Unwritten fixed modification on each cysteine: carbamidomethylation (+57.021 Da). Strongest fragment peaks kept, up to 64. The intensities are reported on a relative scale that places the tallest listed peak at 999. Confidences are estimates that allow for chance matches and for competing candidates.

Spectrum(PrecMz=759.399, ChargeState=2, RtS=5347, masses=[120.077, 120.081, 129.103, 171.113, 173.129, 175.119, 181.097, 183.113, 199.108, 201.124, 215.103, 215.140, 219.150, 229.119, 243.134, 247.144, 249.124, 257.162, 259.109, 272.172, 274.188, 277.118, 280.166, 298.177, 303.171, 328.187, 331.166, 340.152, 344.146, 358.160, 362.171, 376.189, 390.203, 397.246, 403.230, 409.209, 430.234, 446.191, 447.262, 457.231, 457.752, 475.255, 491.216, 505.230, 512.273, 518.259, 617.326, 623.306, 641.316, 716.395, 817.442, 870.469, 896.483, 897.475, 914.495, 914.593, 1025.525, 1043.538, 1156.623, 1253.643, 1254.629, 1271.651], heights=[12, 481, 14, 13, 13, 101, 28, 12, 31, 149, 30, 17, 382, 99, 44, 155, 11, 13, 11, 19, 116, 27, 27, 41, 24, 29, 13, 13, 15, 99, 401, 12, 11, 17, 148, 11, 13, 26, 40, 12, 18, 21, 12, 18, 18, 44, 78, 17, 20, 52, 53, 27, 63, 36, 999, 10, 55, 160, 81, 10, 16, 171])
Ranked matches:
* FVDLEPTVVDEVR, 99%
Mods: none | Calculated mass: 1516.7773 Da | Share of listed intensity explained: 94% | Observed mass: 1516.783 Da
Peak identities:
F immonium 120.081
int(PT-CO) 171.113
int(TV-CO) 173.129
y1 175.119
int(PT-H2O) 181.097
int(TV-H2O) 183.113
int(PT) 199.108
int(TV) 201.124
int(VD) 215.103
int(LE-CO) 215.140
a2 219.150
int(DL) 229.119
int(LE) 243.134
b2 247.144
y2-NH3 257.162
y2 274.188
int(PTV-H2O) 280.166
int(PTV) 298.177
int(VDL) 328.187
int(DLE-H2O) 340.152
int(VDE) 344.146
int(DLE) 358.160
b3 362.171
int(PTVV) 397.246
y3 403.230
a4 447.262
int(VDLE) 457.231
y8++ 457.752
b4 475.255
int(PTVVD) 512.273
y4 518.259
y5 617.326
int(PTVVDE) 641.316
y6 716.395
y7 817.442
y8-H2O 896.483
y8-NH3 897.475
y8 914.495
y9-H2O 1025.525
y9 1043.538
y10 1156.623
y11-H2O 1253.643
y11-NH3 1254.629
y11 1271.651

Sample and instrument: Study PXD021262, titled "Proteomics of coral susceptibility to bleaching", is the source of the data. Conditions of this sample: organism: Montipora capitata; material: coral tissue and skeletal matrix. The protease used was trypsin. The measurements used Q Exactive as the mass spectrometer and HCD for fragmentation.